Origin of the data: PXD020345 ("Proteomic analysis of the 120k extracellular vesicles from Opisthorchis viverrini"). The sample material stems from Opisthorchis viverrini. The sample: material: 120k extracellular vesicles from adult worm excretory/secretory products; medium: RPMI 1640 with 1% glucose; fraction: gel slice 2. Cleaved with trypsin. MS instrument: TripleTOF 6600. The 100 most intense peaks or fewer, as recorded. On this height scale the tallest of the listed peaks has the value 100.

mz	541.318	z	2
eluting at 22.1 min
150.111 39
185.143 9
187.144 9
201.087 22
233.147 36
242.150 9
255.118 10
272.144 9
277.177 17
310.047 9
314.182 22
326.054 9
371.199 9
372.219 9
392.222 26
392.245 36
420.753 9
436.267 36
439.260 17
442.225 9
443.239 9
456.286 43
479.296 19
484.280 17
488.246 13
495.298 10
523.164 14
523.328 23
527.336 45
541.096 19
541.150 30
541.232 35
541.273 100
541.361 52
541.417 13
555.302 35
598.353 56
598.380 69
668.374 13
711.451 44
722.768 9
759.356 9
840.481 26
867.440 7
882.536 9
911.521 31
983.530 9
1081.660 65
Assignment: VAAEIAAPLAR, probability 0.99
Mods: none | Intensity explained: 21% | Precursor neutral mass: 1080.621 Da
Marked peaks: [(242.150, "b3"), (371.199, "b4"), (420.753, "y8++"), (439.260, "y4-NH3"), (456.286, "y4"), (484.280, "b5"), (527.336, "y5"), (711.451, "y7"), (840.481, "y8"), (911.521, "y9")]